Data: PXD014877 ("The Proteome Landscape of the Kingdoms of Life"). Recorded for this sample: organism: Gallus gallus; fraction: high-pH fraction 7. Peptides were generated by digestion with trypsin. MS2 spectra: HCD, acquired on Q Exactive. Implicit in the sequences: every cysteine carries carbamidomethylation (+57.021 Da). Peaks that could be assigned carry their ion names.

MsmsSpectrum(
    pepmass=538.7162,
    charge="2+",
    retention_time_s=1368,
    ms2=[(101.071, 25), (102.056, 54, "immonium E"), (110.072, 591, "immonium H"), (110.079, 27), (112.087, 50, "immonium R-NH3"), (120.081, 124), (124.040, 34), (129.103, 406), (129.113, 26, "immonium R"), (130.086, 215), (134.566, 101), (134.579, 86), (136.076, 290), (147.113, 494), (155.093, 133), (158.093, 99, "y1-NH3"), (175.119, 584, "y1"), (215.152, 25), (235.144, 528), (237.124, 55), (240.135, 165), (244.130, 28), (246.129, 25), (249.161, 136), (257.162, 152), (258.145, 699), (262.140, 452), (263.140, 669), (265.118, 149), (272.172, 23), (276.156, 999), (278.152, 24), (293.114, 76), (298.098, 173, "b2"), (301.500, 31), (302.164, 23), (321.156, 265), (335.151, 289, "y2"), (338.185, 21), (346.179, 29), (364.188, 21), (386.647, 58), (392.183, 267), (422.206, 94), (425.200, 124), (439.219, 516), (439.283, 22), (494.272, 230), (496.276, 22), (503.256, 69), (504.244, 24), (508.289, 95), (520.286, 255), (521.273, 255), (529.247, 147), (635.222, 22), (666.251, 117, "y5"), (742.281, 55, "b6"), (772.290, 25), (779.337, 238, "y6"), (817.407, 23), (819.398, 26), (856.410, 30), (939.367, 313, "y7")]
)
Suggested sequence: HCISEDCR
Est. probability: 95%
Could also be: none
Mods: only the fixed ones | Molecular formula: C40H65N15O16S2 | Calculated monoisotopic mass: 1075.4175 Da | Precursor error: +0.3 ppm | Bonds covered: 5 of 7 | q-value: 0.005 | Neutral mass: 1075.418 Da | Stretches of unproven order: S4-D6